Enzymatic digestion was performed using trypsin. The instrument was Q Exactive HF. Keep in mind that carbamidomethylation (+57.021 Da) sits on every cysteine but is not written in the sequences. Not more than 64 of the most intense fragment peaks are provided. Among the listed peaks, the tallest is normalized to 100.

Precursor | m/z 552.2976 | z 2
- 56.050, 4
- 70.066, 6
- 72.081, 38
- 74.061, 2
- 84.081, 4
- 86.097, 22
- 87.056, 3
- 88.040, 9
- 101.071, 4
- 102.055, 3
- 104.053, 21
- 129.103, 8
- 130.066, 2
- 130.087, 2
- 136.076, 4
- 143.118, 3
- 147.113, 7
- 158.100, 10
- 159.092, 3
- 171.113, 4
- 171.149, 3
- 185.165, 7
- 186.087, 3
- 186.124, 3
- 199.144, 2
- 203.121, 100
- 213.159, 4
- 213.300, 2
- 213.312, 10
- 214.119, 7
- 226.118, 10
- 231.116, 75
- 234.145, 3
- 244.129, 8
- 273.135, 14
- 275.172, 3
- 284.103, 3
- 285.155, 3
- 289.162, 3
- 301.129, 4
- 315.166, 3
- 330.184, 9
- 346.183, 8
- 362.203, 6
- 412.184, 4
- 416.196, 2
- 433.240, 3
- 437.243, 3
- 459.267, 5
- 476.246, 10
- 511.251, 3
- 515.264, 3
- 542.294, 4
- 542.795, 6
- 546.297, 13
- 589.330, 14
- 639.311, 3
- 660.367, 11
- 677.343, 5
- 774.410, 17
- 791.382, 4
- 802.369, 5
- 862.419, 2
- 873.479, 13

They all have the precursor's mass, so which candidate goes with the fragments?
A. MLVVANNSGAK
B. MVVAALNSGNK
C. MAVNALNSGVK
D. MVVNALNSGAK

Answer: D

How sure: 99%
Fragment assignments:
147.113  y1
275.172  y3
362.203  y4
476.246  y5
589.330  y6
660.367  y7
774.410  y8
873.479  y9
437.243  y9++
231.116  b2
330.184  b3
515.264  b5
129.103  y1-H2O
130.087  y1-NH3
203.121  a2
171.149  int(VV-CO)
186.087  int(NA)
186.124  int(VN-CO)
199.144  int(VV)
214.119  int(VN)
285.155  int(VNA)
72.081  immonium V
84.081  immonium K-NH3
86.097  immonium L/I
87.056  immonium N
104.053  immonium M
Probable second peptide in the scan: GSVANMSLGGGR, 2+, precursor 553.27. Ions: b3 244.129, y3 289.162, b4 315.166, y4 346.183, y5 459.267, y6 546.297, y7 677.343, y8 791.382, y9 862.419